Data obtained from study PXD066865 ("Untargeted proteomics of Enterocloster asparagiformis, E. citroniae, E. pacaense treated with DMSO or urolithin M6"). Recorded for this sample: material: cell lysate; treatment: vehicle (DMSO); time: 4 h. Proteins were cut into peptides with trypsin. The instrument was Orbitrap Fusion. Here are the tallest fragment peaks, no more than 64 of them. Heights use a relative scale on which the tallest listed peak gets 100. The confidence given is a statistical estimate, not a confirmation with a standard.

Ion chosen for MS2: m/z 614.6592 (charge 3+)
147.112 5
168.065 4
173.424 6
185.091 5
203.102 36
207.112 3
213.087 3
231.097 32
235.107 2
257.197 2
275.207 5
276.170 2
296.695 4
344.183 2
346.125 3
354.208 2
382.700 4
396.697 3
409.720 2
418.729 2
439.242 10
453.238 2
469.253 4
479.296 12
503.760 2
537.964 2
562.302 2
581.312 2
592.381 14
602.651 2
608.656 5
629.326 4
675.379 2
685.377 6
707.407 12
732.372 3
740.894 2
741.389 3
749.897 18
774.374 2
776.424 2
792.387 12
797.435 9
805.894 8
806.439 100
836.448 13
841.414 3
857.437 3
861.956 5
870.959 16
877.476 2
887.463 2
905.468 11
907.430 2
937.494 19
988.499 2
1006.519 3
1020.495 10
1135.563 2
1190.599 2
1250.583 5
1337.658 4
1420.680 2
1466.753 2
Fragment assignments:
147.11,y1 +K
275.21,y2 +K
479.30,y4 +GF
592.38,y5 +L
296.70,y5++
707.41,y6 +D
354.21,y6++
836.45,y7 +E
418.73,y7++
937.49,y8 +T
469.25,y8++
685.38,y11++ +RYL
749.90,y12++ +E
806.44,y13++ +L
537.96,y13+++
870.96,y14++ +E
231.10,b2 +TE
344.18,b3 +L
629.33,b5 +ER
792.39,b6 +Y
396.70,b6++
905.47,b7 +L
453.24,b7++
1006.52,b8 +T
503.76,b8++
1135.56,b9 +E
1250.58,b10 +D
1420.68,b12 +LG
257.20,y2-H2O
409.72,y7-H2O++
740.89,y12-H2O++
741.39,y12-NH3++
797.44,y13-H2O++
861.96,y14-H2O++
213.09,b2-H2O
774.37,b6-H2O
887.46,b7-H2O
988.50,b8-H2O
203.10,a2
877.48,a7
608.66,p-H2O+++
276.17,int FK
346.13,int TED
ID: TELERYLTEDLGFKK
How sure: 99%
Modifications: none
Molecular formula: C83H132N20O27
Calculated monoisotopic mass: 1840.9571 Da
Mass error: -0.7 ppm
Backbone bonds with an ion: 14 of 14
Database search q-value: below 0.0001
Measured neutral mass: 1840.956 Da
Residues the ladder does not order: none